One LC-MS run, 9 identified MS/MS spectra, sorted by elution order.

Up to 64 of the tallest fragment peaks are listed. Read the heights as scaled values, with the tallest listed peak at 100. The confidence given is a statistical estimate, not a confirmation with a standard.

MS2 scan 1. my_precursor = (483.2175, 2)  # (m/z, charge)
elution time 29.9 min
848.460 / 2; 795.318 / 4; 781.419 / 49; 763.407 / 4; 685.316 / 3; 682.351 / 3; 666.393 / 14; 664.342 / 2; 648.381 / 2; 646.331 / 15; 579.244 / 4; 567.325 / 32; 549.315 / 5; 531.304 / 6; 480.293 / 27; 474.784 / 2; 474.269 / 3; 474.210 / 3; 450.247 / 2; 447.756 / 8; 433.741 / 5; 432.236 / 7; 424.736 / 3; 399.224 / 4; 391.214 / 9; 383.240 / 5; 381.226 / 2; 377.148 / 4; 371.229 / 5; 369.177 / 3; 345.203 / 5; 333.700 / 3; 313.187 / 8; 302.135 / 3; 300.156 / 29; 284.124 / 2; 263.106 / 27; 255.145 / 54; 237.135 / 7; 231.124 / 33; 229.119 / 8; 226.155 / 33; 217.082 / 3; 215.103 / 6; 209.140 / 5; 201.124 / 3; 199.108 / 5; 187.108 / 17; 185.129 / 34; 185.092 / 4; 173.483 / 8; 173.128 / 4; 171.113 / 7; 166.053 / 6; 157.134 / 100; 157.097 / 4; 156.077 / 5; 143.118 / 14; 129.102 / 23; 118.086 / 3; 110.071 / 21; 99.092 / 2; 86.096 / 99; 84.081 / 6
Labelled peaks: 166.053 (y1 +M(+15.99)), 263.106 (y2 +P), 377.148 (y3 +N), 579.244 (y5 +TT), 795.318 (y7 +SE), 171.113 (b2 +GL), 199.108 (y2-CH4SO), 369.177 (b4-H2O), 685.316 (b7-H2O), 143.118 (a2), 474.210 (parent-H2O^2), 86.096 (imm L/I)
ID: GLSETTNPM(+15.99)
Estimated confidence: confident, 98%
Formula: C38H64N10O17S; Mass error: +3.4 ppm; Species: Homo sapiens; Order taken from the database: G1-L2, S3-E4
Probable second peptide in the scan: ALDVSPKHV, 2+, precursor 483.28. Ions: 118.086 (y1), 185.129 (b2), 255.145 (y2), 300.156 (b3), 383.240 (y3), 399.224 (b4), 480.293 (y4), 567.325 (y5), 666.393 (y6), 781.419 (y7), 848.460 (b8)

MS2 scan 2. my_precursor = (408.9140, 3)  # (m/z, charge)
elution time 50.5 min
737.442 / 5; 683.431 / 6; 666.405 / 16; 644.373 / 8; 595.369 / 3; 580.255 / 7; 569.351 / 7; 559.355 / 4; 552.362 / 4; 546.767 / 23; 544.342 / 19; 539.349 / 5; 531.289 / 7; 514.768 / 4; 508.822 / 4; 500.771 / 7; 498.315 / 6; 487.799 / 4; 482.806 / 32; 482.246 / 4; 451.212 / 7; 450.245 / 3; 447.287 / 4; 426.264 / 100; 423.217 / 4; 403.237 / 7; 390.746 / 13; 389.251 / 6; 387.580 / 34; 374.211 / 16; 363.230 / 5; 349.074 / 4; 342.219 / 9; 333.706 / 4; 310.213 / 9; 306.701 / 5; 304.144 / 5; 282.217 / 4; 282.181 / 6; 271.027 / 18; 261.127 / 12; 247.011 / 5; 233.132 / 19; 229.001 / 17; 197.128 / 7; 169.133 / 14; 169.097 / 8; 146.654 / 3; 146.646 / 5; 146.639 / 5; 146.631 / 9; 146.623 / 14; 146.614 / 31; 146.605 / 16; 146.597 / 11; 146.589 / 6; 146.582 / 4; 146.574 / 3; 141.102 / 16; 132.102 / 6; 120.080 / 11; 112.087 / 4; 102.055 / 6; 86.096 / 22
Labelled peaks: 683.431 (y6), 342.219 (y6^2), 426.264 (y8^2 +PA), 482.806 (y9^2 +L), 539.349 (y10^2 +L), 261.127 (b2 +M(+15.99)L), 374.211 (b3 +L), 498.315 (y4-NH3), 569.351 (y5-NH3), 666.405 (y6-NH3), 333.706 (y6-NH3^2), 737.442 (y7-NH3), 197.128 (b2-CH4SO), 310.213 (b3-CH4SO), 233.132 (a2), 387.580 (parent-CH4SO^3), 403.237 (parent-NH3^3), 282.181 (int LPA), 86.096 (imm L/I), 112.087 (imm R-NH3)
ID: M(+15.99)LLPAPALRRA
Estimated confidence: probable, 90%
Formula: C54H97N17O13S; Mass error: +2.4 ppm; Species: Homo sapiens; Order taken from the database: P4-A5, P6-A11

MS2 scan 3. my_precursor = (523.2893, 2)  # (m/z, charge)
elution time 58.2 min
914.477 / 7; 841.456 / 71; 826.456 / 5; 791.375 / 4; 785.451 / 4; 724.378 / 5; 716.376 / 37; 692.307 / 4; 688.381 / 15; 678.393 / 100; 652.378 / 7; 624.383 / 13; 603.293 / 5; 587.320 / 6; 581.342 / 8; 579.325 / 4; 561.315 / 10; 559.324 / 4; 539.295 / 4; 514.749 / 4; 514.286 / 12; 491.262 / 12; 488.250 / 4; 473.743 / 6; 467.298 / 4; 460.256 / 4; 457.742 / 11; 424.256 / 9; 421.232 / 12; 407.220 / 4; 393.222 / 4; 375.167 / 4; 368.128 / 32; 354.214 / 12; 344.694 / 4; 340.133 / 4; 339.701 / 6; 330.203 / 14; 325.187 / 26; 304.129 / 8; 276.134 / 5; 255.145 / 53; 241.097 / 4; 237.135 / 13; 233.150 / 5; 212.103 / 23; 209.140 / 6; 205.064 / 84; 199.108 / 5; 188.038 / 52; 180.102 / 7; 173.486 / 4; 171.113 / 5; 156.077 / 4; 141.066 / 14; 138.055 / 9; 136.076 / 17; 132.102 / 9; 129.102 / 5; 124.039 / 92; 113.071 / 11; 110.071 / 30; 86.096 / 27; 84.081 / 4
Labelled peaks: 132.102 (y1 +L), 233.150 (y2 +T), 330.203 (y3 +P), 785.451 (y7), 603.293 (b5), 716.376 (b6 +L), 407.220 (b7^2 +P), 914.477 (b8 +T), 457.742 (b8^2), 539.295 (b5-CH4SO), 652.378 (b6-CH4SO), 688.381 (a6), 514.286 (parent-H2O^2), 86.096 (imm L/I)
ID: LM(+15.99)ERGLPTL
Estimated confidence: probable, 90%
Formula: C45H80N12O14S; Mass error: +0.3 ppm; Species: Homo sapiens; Order taken from the database: L1-M2, E3-G5
Probable second peptide in the scan: GM(+15.99)YPNLVHV, 2+, precursor 523.26. Ions: 205.064 (b2), 255.145 (y2), 354.214 (y3), 368.128 (b3), 467.298 (y4), 581.342 (y5), 678.393 (y6), 692.307 (b6), 791.375 (b7), 841.456 (y7)

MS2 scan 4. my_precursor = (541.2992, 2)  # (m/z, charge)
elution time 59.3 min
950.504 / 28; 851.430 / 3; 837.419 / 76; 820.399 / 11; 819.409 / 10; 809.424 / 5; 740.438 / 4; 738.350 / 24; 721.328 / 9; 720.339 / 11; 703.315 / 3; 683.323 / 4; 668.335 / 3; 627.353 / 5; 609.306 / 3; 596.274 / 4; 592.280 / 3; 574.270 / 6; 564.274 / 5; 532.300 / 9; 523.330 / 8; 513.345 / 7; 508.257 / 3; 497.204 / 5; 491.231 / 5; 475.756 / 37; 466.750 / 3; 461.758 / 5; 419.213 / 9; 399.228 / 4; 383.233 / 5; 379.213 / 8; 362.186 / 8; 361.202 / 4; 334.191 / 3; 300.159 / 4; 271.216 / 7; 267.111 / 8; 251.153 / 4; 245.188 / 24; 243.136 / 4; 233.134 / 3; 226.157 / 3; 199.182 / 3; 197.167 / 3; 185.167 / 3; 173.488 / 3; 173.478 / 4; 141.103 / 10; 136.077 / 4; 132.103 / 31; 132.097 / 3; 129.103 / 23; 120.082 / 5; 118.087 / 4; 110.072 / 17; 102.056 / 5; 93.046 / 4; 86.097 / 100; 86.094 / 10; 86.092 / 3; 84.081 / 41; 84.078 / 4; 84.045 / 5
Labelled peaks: 132.103 (y1 +L), 245.188 (y2 +L), 379.213 (b3 +QLH), 508.257 (b4 +E), 609.306 (b5 +T), 738.350 (b6 +E), 837.419 (b7 +V), 419.213 (b7^2), 950.504 (b8 +L), 475.756 (b8^2), 361.202 (b3-H2O), 362.186 (b3-NH3), 491.231 (b4-NH3), 592.280 (b5-NH3), 720.339 (b6-H2O), 721.328 (b6-NH3), 819.409 (b7-H2O), 820.399 (b7-NH3), 466.750 (b8-H2O^2), 809.424 (a7), 532.300 (parent-H2O^2), 251.153 (int LH), 267.111 (int HE), 497.204 (int HETE), 84.045 (imm E-H2O), 86.097 (imm L/I), 102.056 (imm E), 110.072 (imm H)
ID: QLHETEVLL
Estimated confidence: confident, 99%
Formula: C48H80N12O16; Mass error: +2.1 ppm; Species: Homo sapiens; Order taken from the database: Q1-H3

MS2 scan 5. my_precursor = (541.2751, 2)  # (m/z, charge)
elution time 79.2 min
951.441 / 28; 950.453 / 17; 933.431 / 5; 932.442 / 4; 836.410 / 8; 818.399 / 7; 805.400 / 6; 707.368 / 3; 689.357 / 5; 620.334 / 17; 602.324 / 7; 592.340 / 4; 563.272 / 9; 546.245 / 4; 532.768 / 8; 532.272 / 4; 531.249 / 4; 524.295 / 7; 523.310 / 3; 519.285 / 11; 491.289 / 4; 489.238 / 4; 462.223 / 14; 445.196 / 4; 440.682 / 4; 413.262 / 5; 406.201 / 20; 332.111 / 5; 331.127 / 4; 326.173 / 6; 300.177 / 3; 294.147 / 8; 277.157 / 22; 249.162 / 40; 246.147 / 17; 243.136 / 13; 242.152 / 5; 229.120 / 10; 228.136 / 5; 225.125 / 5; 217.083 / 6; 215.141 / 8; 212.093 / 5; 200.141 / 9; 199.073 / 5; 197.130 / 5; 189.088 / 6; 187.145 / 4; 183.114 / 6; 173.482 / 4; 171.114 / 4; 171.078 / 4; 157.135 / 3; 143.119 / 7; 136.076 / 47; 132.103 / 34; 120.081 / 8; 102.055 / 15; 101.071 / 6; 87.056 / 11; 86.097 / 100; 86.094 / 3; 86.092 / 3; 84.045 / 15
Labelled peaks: 132.103 (y1 +L), 246.147 (y2 +N), 462.223 (y4 +SE), 563.272 (y5 +T), 805.400 (y7 +EL), 277.157 (b2 +YL), 406.201 (b3 +E), 519.285 (b4 +L), 620.334 (b5 +T), 707.368 (b6 +S), 836.410 (b7 +E), 950.453 (b8 +N), 228.136 (y2-H2O), 229.120 (y2-NH3), 445.196 (y4-NH3), 546.245 (y5-NH3), 602.324 (b5-H2O), 689.357 (b6-H2O), 818.399 (b7-H2O), 932.442 (b8-H2O), 933.431 (b8-NH3), 249.162 (a2), 491.289 (a4), 592.340 (a5), 532.272 (parent-H2O^2), 532.768 (parent-NH3^2), 171.078 (int TS-H2O), 187.145 (int LT-CO), 189.088 (int TS), 197.130 (int LT-H2O), 199.073 (int SE-H2O), 215.141 (int LT), 217.083 (int SE), 225.125 (int LE-H2O), 243.136 (int LE), 331.127 (int SEN), 84.045 (imm E-H2O), 86.097 (imm L/I), 87.056 (imm N), 102.055 (imm E), 136.076 (imm Y)
ID: YLELTSENL
Estimated confidence: confident, 99%
Formula: C48H76N10O18; Mass error: +1.6 ppm; Species: Homo sapiens; Order taken from the database: Y1-L2

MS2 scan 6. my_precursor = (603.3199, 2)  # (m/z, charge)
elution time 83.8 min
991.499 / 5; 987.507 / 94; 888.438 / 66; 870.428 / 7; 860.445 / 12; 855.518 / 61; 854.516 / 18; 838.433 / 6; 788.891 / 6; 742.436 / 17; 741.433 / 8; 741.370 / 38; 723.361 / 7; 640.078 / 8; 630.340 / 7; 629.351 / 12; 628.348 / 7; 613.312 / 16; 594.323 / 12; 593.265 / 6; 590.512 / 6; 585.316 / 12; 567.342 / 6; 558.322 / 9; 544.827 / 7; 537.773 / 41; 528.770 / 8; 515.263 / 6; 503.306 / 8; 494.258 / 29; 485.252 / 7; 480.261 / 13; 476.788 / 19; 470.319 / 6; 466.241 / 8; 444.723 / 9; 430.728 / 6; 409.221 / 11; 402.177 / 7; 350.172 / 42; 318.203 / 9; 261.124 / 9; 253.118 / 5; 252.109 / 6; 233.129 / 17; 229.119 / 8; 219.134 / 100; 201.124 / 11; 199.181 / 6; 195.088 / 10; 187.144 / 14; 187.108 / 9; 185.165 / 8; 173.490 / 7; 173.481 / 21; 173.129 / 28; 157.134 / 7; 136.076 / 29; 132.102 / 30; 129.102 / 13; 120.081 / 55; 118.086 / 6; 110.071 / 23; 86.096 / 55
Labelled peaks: 132.102 (y1 +L), 219.134 (y2 +S), 318.203 (y3 +V), 991.499 (y9), 409.221 (b4), 466.241 (b5 +G), 613.312 (b6 +F), 741.370 (b7 +Q), 888.438 (b8 +F), 444.723 (b8^2), 987.507 (b9 +V), 494.258 (b9^2), 537.773 (b10^2 +S), 201.124 (y2-H2O), 723.361 (b7-H2O), 870.428 (b8-H2O), 485.252 (b9-H2O^2), 528.770 (b10-H2O^2), 187.144 (a2), 585.316 (a6), 860.445 (a8), 187.108 (int VS), 195.088 (int GH), 252.109 (int GHG), 86.096 (imm L/I), 110.071 (imm H), 120.081 (imm F)
ID: TLGHGFQFVSL
Estimated confidence: confident, 99%
Formula: C57H84N14O15; Mass error: +1.0 ppm; Species: Homo sapiens; Order taken from the database: T1-L2, G3-H4
Probable second peptide in the scan: LLTHYLLPYA, 2+, precursor 602.34. Ions: 253.118 (y2), 350.172 (y3), 628.348 (b5), 741.433 (b6), 854.516 (b7)

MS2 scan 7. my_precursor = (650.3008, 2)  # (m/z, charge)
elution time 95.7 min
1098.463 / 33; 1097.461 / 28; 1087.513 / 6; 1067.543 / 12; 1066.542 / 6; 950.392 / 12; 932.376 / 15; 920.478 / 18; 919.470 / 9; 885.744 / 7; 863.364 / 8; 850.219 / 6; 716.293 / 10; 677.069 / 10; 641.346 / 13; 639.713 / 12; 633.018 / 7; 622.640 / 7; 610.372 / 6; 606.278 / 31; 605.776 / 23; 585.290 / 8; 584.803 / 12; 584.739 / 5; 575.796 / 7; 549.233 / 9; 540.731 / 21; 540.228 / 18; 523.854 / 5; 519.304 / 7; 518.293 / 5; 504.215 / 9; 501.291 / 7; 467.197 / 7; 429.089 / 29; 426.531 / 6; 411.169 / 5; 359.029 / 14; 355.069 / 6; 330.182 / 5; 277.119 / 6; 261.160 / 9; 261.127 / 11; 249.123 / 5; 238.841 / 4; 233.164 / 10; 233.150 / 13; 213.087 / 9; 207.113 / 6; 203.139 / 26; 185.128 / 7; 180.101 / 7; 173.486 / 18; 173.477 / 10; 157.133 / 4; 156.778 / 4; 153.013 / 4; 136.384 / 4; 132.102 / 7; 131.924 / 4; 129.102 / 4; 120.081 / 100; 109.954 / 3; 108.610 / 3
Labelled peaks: 203.139 (y2 +LA), 261.127 (b2 +IM(+15.99)), 504.215 (b4 +QD), 716.293 (b6 +PD), 863.364 (b7 +F), 950.392 (b8 +S), 1097.461 (b9 +F), 185.128 (y2-H2O), 932.376 (b8-H2O), 120.081 (imm F), 1098.463 (b9 iso1)
ID: IM(+15.99)QDPDFSFLA
Estimated confidence: confident, 99%
Formula: C59H86N12O19S; Mass error: +1.4 ppm; Species: Homo sapiens; Order taken from the database: I1-M2, Q3-D4, P5-D6, L10-A11

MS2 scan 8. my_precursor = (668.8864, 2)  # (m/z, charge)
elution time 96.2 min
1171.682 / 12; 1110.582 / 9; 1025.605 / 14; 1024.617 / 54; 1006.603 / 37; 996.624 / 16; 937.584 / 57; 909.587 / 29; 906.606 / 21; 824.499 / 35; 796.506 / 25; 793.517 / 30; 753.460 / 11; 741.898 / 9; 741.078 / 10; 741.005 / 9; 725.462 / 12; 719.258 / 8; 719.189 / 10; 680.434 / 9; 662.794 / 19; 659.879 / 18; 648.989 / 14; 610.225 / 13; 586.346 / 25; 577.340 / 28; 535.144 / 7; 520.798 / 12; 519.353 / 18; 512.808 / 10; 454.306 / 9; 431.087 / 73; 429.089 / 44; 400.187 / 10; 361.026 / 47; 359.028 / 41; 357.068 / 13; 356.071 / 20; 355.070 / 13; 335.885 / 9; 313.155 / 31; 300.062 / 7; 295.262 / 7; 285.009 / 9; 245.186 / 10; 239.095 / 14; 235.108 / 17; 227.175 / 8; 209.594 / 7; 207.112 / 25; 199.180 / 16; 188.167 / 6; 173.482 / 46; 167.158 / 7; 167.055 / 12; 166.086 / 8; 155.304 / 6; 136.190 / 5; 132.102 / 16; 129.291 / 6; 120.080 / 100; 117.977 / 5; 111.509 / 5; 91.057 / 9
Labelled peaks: 166.086 (y1 +F), 313.155 (y2 +F), 400.187 (y3 +S), 227.175 (b2 +LL), 753.460 (b6), 824.499 (b7 +A), 937.584 (b8 +L), 1024.617 (b9 +S), 512.808 (b9^2), 1171.682 (b10 +F), 586.346 (b10^2), 1006.603 (b9-H2O), 577.340 (b10-H2O^2), 199.180 (a2), 725.462 (a6), 796.506 (a7), 909.587 (a8), 996.624 (a9), 659.879 (parent-H2O^2), 120.080 (imm F)
ID: LLLREQALSFF
Estimated confidence: confident, 99%
Formula: C64H101N15O16; Mass error: +2.4 ppm; Species: Homo sapiens; Order taken from the database: L3-Q6

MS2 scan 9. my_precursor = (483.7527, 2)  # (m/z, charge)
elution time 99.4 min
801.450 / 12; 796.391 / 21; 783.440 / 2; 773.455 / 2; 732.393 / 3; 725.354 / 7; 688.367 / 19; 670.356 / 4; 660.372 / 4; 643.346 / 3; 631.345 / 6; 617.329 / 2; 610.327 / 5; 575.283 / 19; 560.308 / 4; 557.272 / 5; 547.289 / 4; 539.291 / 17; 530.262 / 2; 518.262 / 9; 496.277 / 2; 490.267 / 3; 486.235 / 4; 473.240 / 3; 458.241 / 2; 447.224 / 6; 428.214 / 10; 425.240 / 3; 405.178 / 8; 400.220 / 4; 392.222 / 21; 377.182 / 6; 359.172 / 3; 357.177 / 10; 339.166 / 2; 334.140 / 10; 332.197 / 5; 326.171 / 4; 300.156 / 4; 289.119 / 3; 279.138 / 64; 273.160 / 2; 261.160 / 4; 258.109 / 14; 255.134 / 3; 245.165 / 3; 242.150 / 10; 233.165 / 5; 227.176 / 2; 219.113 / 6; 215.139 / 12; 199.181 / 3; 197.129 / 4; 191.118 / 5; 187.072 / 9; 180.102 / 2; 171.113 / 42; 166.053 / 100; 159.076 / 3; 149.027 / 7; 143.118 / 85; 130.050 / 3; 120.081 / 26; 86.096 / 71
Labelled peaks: 166.053 (y1 +M(+15.99)), 279.138 (y2 +L), 392.222 (y3 +I), 539.291 (y4 +F), 610.327 (y5 +A), 725.354 (y6 +D), 796.391 (y7 +A), 171.113 (b2 +GL), 242.150 (b3 +A), 357.177 (b4 +D), 428.214 (b5 +A), 575.283 (b6 +F), 688.367 (b7 +I), 801.450 (b8 +L), 215.139 (y2-CH4SO), 732.393 (y7-CH4SO), 339.166 (b4-H2O), 557.272 (b6-H2O), 670.356 (b7-H2O), 783.440 (b8-H2O), 143.118 (a2), 400.220 (a5), 547.289 (a6), 660.372 (a7), 773.455 (a8), 159.076 (int AD-CO), 187.072 (int AD), 191.118 (int AF-CO), 199.181 (int IL-CO), 219.113 (int AF), 227.176 (int IL), 233.165 (int FI-CO), 258.109 (int ADA), 261.160 (int FI), 300.156 (int LAD), 332.197 (int AFI), 334.140 (int DAF), 405.178 (int ADAF), 447.224 (int DAFI), 86.096 (imm L/I), 120.081 (imm F)
ID: GLADAFILM(+15.99)
Estimated confidence: confident, 99%
Formula: C44H71N9O13S; Mass error: +1.7 ppm; Species: Homo sapiens; Order taken from the database: G1-L2

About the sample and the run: The sample derives from Homo sapiens. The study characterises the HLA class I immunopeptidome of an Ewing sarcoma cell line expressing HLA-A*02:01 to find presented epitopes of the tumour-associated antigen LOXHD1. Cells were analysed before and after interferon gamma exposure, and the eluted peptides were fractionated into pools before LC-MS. Conditions of this sample: run type: fraction series; strain: SK-N-MC expressing HLA-A*02:01; material: cells; health: Ewing sarcoma; treatment: interferon gamma; dose: 100 IU/mL; time: 24 h; extract: HLA class I peptides (bb7.2 immunoprecipitation); fraction: 2. Enzyme: none (no digestion step). Mass spectrometer: Orbitrap Fusion. Fragmentation method: HCD.